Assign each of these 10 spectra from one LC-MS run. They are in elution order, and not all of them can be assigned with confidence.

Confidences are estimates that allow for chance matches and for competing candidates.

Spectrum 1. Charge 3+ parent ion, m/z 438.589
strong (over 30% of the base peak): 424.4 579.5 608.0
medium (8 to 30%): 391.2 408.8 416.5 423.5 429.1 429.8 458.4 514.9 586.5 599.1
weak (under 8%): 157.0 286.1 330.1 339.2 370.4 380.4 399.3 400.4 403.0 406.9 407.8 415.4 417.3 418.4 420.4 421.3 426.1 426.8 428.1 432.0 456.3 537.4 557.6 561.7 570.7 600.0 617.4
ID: VGELVAK(carb)RAAEK
Chance of being right: 0.75
Could also be: something unlisted, probability 0.25
Fragment matches:
  608.0 y11++
  579.5 y10++
  514.9 y9++
  458.4 y8++
  599.1 y11-H2O++
  408.8 y7++
  418.4 y4
  157.0 b2
  286.1 b3
  399.3 b4

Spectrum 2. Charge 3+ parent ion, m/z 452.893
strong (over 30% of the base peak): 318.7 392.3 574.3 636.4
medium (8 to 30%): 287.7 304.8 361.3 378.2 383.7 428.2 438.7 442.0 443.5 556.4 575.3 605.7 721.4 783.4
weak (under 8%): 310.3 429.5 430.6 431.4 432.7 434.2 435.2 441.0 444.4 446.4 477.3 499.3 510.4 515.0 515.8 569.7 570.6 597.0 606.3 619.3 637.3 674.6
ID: (carb)-RIEGHFPGASDK
Chance of being right: 0.85
Could also be: something unlisted, probability 0.15
Backbone bonds with an ion: 5 of 11 | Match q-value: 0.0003
Fragment matches:
  574.3 y6
  318.7 b5++
  392.3 b6++
  636.4 b5
  287.7 y6++
  575.3 y6 13C
  605.7 b11++
  361.3 y7++
  721.4 y7
  783.4 b6
  383.7 b6-NH3++ or b6-H2O++
  637.3 b5 13C
  619.3 b5-NH3
  477.3 y5
  499.3 b4

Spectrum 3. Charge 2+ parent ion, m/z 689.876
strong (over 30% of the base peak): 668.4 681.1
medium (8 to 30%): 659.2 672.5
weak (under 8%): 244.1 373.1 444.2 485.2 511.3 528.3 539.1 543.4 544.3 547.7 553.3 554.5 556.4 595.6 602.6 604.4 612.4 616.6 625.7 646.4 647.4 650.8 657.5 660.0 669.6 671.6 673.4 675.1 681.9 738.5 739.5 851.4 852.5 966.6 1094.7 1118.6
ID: K(carb)LQDLANSYRK
Chance of being right: 0.55
Could also be: (carb)-KLQDLANSYRK, probability 0.30; something unlisted, probability 0.15
Fragment matches under the best match:
  681.1 precursor-H2O++
  851.4 y7
  604.4 y10++
  738.5 y6
  966.6 y8
  1094.7 y9
  511.3 b4-NH3
  852.5 y7 13C
  739.5 y6 13C

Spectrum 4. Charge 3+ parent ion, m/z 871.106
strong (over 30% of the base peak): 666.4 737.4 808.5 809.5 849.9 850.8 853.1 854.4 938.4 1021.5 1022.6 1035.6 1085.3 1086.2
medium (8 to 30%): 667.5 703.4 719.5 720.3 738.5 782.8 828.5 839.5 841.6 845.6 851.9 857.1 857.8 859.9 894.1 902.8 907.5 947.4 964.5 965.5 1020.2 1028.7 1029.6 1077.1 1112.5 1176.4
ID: NNTILYSIEK(carb)ADGQGGVAAYQIDK
Chance of being right: 0.30
Could also be: something unlisted, probability 0.70
Fragment matches:
  808.5 y7
  1021.5 y10
  737.4 y6
  809.5 y7 13C
  1085.3 y20++
  666.4 y5
  853.1 b16++
  738.5 y6 13C
  907.5 y8
  964.5 y9
  1028.7 y19++
  719.5 b6 or y6-H2O
  902.8 b17++
  667.5 y5 13C
  703.4 b12++

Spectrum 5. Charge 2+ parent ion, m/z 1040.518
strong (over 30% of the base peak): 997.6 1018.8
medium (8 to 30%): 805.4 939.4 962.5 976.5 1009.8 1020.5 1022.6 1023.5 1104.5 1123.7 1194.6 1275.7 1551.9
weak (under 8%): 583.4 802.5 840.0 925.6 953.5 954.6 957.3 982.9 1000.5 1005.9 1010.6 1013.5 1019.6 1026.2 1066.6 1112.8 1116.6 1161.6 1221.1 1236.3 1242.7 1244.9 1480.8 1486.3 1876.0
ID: (carb)-ITQQEAATAFGNPGVYIEK
Chance of being right: 0.35
Could also be: something unlisted, probability 0.65
Fragment matches:
  805.4 y7
  976.5 y9
  1123.7 y10
  962.5 y18++
  939.4 b9-H2O
  1104.5 b10
  1275.7 b12
  1194.6 y11
  1161.6 b11
  953.5 y18-H2O++

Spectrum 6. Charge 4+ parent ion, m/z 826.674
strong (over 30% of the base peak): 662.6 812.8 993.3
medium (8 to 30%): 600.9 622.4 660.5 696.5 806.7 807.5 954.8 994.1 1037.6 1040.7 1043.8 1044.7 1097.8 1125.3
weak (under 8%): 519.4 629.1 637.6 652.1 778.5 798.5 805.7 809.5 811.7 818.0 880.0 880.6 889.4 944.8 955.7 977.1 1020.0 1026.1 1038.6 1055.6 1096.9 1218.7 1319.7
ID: (carb)-GQGLLHGTFTYTPEFELLSYRLDPQHIK
Chance of being right: 0.35
Could also be: something unlisted, probability 0.65
Fragment matches:
  993.3 y16++
  662.6 y16+++
  1043.8 y17++
  696.5 y17+++
  660.5 b12++
  806.7 y13++
  1125.3 y18++
  622.4 y5
  1037.6 b10-H2O
  1026.1 y26+++
  1055.6 b10
  629.1 y10++
  1319.7 b12
  944.8 y15++
  1218.7 b11

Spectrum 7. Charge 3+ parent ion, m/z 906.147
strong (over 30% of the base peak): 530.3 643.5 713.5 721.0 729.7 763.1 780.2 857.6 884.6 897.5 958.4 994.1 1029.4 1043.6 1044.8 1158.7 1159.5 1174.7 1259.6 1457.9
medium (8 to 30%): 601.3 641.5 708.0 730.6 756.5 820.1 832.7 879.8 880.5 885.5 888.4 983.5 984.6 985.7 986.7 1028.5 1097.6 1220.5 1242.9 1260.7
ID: TLNAC(cam)GIEVAETPSVMGETLIK(carb)VLK
Chance of being right: 0.90
Could also be: n/a
Backbone bonds with an ion: 12 of 24 | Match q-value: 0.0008
Fragment matches:
  1043.6 y9
  729.7 y13++
  1174.7 y10
  1259.6 b12
  1029.4 b10
  1158.7 b11
  1457.9 y13
  643.5 y5
  780.2 y14++
  1044.8 y9 13C
  994.1 y18++
  530.3 y4
  763.1 b15-H2O++
  958.4 b9
  713.5 b14-H2O++
  857.6 y7
  756.5 y6
  1260.7 b12 13C
  986.7 y8
  1028.5 b20-H2O++
  879.8 y16++

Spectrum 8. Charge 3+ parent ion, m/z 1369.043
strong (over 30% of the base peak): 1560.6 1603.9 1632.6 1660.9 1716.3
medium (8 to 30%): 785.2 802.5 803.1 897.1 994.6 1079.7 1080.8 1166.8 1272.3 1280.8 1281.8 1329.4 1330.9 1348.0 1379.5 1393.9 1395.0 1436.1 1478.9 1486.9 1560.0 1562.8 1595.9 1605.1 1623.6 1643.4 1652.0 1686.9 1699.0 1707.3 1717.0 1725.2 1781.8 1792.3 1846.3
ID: LTLSELQGGSFTITN(deam)GGTFGSLMSTPILNSPQVGILGMHK
Chance of being right: 0.60
Could also be: LTLSELQGGSFTITNGGTFGSLMSTPILN(deam)SPQVGILGMHK, probability 0.15; something unlisted, probability 0.25
Fragment matches under the best match:
  1660.9 y33++
  1632.6 y32++
  1560.6 y30++
  1603.9 y15 or y31++
  1329.4 y26++
  1280.8 y12
  1725.2 y34++
  1348.0 b27-H2O++ or b13
  1079.7 y10
  1781.8 y35++
  1486.9 y29++
  1166.8 y11
  1393.9 y13
  1652.0 y33-H2O++
  1080.8 y10 13C
  1281.8 y12 13C
  1395.0 y13 13C
  1792.3 y17
  1623.6 y32-H2O++
  1846.3 b37++ or y36++
  1330.9 b13-NH3
  1562.8 b31++

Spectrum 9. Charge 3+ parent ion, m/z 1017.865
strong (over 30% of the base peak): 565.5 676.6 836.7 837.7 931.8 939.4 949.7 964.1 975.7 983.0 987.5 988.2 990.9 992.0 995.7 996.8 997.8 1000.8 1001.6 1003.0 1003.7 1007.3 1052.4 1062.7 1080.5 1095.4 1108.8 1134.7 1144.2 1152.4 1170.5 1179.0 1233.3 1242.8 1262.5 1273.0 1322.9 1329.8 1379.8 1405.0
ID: (carb)-HLLTDVHQPYGTEINDILLSALGLTM(ox)K
Chance of being right: 0.30
Could also be: something unlisted, probability 0.70
Fragment matches:
  995.7 b17++
  1052.4 b18++
  1108.8 b19++
  1062.7 y10
  987.5 b8
  939.4 b16++
  1152.4 b20++
  1273.0 y23++ or b23++
  836.7 y8
  565.5 y5
  949.7 y9
  1379.8 y25++ or b25++

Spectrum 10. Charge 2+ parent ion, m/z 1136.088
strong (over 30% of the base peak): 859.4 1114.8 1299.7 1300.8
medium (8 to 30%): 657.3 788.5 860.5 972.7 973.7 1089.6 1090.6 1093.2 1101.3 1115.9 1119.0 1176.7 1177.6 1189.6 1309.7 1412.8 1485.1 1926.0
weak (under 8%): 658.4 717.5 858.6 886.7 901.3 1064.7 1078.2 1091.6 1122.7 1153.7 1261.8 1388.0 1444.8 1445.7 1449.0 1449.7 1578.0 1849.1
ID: (carb)-NVTWLMALPISEGELQVAEK
Chance of being right: 0.40
Could also be: something unlisted, probability 0.60
Fragment matches:
  1299.7 y12
  1300.8 y12 13C
  859.4 b7
  788.5 b6
  860.5 b7 13C
  972.7 b8
  657.3 b5
  1089.6 y10
  1412.8 y13
  973.7 b8 13C
  1090.6 y10 13C
  658.4 b5 13C

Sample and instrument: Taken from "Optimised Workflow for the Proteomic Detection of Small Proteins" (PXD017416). The specimen is from Bacillus subtilis subsp. subtilis str. 168. The sample: strain: 168 trp+; material: cells; extract: Lys-C digest; method: LTQ Orbitrap Elite, CID. Fragmented by CID. Fragment m/z values are accurate only to about 0.5.